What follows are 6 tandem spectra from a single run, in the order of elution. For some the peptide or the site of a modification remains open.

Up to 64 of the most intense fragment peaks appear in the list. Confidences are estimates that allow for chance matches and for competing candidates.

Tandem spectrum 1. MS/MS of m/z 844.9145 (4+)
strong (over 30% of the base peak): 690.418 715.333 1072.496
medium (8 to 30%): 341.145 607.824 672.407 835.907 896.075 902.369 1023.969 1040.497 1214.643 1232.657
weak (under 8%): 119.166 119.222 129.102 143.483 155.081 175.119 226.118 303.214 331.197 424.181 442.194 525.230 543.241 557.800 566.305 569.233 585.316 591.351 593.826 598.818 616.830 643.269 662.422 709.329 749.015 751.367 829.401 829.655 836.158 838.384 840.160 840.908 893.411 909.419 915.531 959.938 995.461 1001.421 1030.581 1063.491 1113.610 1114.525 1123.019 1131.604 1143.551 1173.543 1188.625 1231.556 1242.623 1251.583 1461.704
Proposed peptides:
- YEYDVTEARKIWC(cam)FGPDGTGPNLLMDVTK selected as M+1 (tentative, 45%)
Interpreted peaks: y1-18 (129.102), precursor-18^4 (840.160), b15^2 (959.938), y18-18^2 (995.461), b20^2 (1173.543), y11 (1188.625)

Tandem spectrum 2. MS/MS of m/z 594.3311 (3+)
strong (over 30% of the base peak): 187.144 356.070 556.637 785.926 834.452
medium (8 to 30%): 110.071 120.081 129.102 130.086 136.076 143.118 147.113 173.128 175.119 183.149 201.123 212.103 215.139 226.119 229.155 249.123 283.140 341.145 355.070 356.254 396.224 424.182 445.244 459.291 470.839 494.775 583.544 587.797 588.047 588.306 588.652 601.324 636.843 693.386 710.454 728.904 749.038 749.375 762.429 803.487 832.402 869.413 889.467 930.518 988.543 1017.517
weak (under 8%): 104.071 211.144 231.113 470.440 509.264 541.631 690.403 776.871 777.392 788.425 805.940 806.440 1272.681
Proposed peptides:
- LPNAIAALK(cam)DAELEQK (fair, 75%)
Interpreted peaks: y1-18 (129.102), y1-17 (130.086), y1 (147.113), a2 (183.149), b2 (211.144), int. PNA (283.140), b4 (396.224), y8^2 (509.264), y15^3 (556.637), precursor-17^3 (588.652), y10^2 (601.324), y11^2 (636.843), y12^2 (693.386), y13^2 (728.904), y14^2 (785.926), y7 (832.402), y15^2 (834.452), y8 (1017.517), y11 (1272.681)

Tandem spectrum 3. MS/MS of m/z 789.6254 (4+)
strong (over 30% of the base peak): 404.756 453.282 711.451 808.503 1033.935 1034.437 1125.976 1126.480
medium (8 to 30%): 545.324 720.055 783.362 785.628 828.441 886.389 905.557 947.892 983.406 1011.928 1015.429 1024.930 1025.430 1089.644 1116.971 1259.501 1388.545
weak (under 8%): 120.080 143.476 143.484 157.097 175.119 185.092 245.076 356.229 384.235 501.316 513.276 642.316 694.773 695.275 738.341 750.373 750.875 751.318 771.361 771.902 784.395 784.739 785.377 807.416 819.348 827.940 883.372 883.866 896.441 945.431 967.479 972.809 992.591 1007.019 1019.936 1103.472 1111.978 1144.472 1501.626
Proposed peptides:
- RQVEEEDEEDELIEEATPSPPPIVVQR with a sodium ion in place of a proton (+21.982 Da) (unlocalised) (good, 90%)
Organism: Caenorhabditis elegans
Interpreted peaks: int. PS-28 (157.097), y1 (175.119), int. PS (185.092), int. ED (245.076), y6^2 (356.229), b3 (384.235), y7^2 (404.756), y8^2 (453.282), y4 (501.316), b4 (513.276), y10^2 (545.324), b5 (642.316), b11^2 (694.773), b11^2 isotope (695.275), y6 (711.451), b12^2 (751.318), b6 (771.361), precursor-17^4 (785.377), precursor-17^4 isotope (785.628), y7 (808.503), y15^2 (827.940), y15^2 isotope (828.441), b14^2 (883.372), b14^2 isotope (883.866), b7 (886.389), y8 (905.557), b15^2 (947.892), b16^2 (983.406), y9 (992.591), b8 (1015.429), b17-18^2 (1024.930), b17-17^2 (1025.430), b17^2 (1033.935), b17^2 isotope (1034.437), y10 (1089.644), b19-18^2 (1116.971), b19^2 (1125.976), b19^2 isotope (1126.480), b9 (1144.472), b10 (1259.501), b11 (1388.545), b12 (1501.626)

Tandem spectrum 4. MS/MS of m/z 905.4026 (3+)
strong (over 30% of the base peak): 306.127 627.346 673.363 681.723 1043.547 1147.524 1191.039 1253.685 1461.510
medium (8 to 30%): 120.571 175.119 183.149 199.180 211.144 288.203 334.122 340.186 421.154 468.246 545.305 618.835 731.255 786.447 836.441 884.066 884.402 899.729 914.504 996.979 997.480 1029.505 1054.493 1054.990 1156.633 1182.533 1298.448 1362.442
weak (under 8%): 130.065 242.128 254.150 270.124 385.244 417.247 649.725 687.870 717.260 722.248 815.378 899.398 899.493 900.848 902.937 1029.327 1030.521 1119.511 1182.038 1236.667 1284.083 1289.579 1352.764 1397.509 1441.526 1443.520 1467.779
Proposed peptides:
- M(ox)WSGEDSTAEDDVPLEQIQQEIR with a sodium ion in place of a proton (+21.982 Da) (unlocalised) (fair, 80%)
- MW(ox)SGEDSTAEDDVPLEQIQQEIR + a sodium ion in place of a proton (+21.982 Da) (site open) (speculative, 10%)
Positional isomers that this scan does not fully resolve.
Organism: Caenorhabditis elegans
Interpreted peaks under the best match: y1 (175.119), int. PL-28 (183.149), int. PL (211.144), b2-64 (270.124), y2 (288.203), a2 (306.127), b2 (334.122), int. PLE (340.186), y3 (417.247), b3 (421.154), int. PLEQ (468.246), y4 (545.305), y10-17^2 (618.835), y10^2 (627.346), y5 (673.363), b6 (722.248), y6 (786.447), precursor-64^3 (884.066), precursor-64^3 isotope (884.402), precursor-18^3 (899.398), precursor-17^3 (899.729), y15^2 (902.937), y7 (914.504), y17^2 (996.979), y17^2 isotope (997.480), y8 (1043.547), y18^2 (1054.493), y18^2 isotope (1054.990), y20^2 (1147.524), y9 (1156.633), y21-18^2 (1182.038), y21-17^2 (1182.533), y21^2 (1191.039), y10-17 (1236.667), y10 (1253.685), y22^2 (1284.083), b12-64 (1298.448), y11 (1352.764), b12 (1362.442), b13-64 (1397.509), b13 (1461.510), y12 (1467.779)

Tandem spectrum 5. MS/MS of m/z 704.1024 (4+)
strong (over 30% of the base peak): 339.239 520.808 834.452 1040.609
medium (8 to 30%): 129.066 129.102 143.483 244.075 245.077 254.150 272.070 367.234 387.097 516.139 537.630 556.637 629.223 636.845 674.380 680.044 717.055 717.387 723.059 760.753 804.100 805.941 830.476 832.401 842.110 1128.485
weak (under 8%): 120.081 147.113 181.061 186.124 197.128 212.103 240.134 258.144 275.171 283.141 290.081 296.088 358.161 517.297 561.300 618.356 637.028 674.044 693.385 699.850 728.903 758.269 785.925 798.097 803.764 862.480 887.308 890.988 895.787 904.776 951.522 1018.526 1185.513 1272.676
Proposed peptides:
- EC(cam)DELEEKLPNAIAALK(cam)DAELEQK (fair, 70%)
Interpreted peaks: y1-18 (129.102), y1 (147.113), int. PN (212.103), int. DE (245.077), y2-17 (258.144), b2-18 (272.070), y2 (275.171), int. PNA (283.141), b2 (290.081), int. KLP (339.239), int. DEL (358.161), b3-18 (387.097), b4-18 (516.139), y4 (517.297), y15^3 (556.637), b5-18 (629.223), y11^2 (636.845), y17^3 (637.028), y18^3 (680.044), y12^2 (693.385), precursor-17^4 (699.850), y19^3 (723.059), y13^2 (728.903), b6-18 (758.269), y20^3 (760.753), y14^2 (785.925), y21^3 (803.764), y21^3 isotope (804.100), y7 (832.401), y15^2 (834.452), y22^3 (842.110), b7-18 (887.308), y16^2 (890.988), b9-18 (1128.485), y11 (1272.676)

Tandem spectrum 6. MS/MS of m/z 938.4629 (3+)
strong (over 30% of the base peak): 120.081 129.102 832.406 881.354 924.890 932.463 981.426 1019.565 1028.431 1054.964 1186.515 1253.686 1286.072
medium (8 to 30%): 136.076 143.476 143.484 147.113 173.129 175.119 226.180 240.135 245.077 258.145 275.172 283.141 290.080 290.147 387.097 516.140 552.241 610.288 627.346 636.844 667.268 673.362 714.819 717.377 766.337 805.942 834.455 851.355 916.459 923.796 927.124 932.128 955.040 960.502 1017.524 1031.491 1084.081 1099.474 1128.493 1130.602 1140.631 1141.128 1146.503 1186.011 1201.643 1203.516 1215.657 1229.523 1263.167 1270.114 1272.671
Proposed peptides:
- EC(cam)DELEEKLPNAIAALK(cam)DAELEQK (fair, 70%)
Interpreted peaks: y1-18 (129.102), y1 (147.113), y2-17 (258.145), y2 (275.172), int. PNA (283.141), b2 (290.080), b3-18 (387.097), b4-18 (516.140), y11^2 (636.844), b12^2 (714.819), y6 (717.377), y7 (832.406), y15^2 (834.455), precursor-18^3 (932.463), y17^2 (955.040), y8 (1017.524), y18^2 (1019.565), y19^2 (1084.081), b9-18 (1128.493), y9 (1130.602), y20^2 (1140.631), y20^2 isotope (1141.128), b9 (1146.503), y10 (1201.643), b22^2 (1270.114), y11 (1272.671)

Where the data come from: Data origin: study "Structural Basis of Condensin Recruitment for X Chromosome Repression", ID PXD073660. Species sampled: Caenorhabditis elegans. Sample conditions: treatment: BS3 cross-linking; dose: 0.5 mM BS3; extract: in-gel trypsin digest of cross-linked bands. Digested with trypsin. The data come from Orbitrap Ascend.